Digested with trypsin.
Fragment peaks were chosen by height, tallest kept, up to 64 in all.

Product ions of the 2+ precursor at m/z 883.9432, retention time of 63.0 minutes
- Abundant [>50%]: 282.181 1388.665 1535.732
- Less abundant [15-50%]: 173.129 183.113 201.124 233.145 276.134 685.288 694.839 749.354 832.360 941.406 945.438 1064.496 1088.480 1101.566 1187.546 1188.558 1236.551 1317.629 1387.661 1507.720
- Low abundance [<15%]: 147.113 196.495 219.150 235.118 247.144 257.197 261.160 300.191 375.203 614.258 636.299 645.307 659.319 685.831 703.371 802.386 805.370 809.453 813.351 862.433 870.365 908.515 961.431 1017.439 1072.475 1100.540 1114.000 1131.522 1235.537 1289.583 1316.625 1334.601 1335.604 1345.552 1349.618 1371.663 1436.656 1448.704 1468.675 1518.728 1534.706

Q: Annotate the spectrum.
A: {"y2": 233.145, "y9": 1064.496, "b2": 201.124, "b3": 300.191, "b6": 703.371, "b9": 1100.540, "b11": 1316.625, "b12": 1387.661, "b13": 1534.706, "b2-18": 183.113, "b3-18": 282.181, "b12-17^2": 685.831, "a2": 173.129, "int(PHYSEA)": 685.288, "b11 isotope": 1317.629}

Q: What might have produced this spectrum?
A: VTVFQQPHYSEAFIT (confidence 0.99)

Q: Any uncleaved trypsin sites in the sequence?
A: Zero.

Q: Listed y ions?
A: y2 and y9.

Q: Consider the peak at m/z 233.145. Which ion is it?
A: m/z 233.145 is identified as y2, representing the last 2 residues (IT), charge 1+.